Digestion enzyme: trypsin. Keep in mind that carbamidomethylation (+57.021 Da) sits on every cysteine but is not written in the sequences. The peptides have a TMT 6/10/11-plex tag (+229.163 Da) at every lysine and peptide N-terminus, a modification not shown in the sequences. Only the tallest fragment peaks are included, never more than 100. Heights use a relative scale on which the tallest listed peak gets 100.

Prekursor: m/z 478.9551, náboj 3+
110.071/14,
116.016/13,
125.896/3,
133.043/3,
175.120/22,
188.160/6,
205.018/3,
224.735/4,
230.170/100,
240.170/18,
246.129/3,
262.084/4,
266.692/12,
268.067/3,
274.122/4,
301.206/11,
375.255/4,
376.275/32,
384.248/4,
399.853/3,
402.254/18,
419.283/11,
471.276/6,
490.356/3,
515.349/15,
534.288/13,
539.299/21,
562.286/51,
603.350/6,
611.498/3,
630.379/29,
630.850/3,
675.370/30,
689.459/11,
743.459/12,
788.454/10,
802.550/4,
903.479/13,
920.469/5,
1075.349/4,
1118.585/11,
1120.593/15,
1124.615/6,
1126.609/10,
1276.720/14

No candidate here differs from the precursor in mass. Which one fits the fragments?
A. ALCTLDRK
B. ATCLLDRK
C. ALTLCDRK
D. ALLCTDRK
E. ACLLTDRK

B - ATCLLDRK. Count the b and y ions that match: 6 for A, 8 for B, 6 for C, 5 for D and 5 for E.

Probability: 99%
Ion assignments:
133.043: C(cam) immonium
230.170: tag ion
246.129: int CL-CO
262.084: int TC
266.692: y2²⁺
274.122: int CL
301.206: b1
376.275: y1
384.248: b2-H2O
402.254: b2
515.349: y2-NH3
534.288: a3
562.286: b3
630.379: y3-NH3
675.370: b4
743.459: y4-NH3
788.454: b5
903.479: b6